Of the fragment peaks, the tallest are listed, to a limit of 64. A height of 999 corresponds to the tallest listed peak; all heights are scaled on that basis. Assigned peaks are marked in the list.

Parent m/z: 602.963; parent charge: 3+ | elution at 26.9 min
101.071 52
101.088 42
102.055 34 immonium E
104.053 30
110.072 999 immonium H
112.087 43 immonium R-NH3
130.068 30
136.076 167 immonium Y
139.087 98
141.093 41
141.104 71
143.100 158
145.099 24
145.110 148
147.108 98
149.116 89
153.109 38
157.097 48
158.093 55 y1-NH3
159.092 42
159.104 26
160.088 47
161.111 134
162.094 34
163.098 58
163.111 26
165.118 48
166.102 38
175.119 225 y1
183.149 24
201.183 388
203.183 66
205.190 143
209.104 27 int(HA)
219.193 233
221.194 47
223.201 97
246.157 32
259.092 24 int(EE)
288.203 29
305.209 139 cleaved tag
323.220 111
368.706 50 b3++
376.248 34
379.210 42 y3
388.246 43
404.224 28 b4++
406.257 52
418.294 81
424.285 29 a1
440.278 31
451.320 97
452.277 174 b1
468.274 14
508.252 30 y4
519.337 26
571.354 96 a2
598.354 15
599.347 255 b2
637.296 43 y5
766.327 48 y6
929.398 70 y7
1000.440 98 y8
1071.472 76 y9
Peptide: [iTRAQ8plex]-FFHAAYEEEFGR (99%)
Calculated mass: 1805.8680 Da
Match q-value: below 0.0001
Organism: Acanthochromis polyacanthus

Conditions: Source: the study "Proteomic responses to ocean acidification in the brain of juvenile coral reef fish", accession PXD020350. Species: Acanthochromis polyacanthus. The peptides come from proteins digested with trypsin. The mass spectrometer used for acquisition was Q Exactive HF.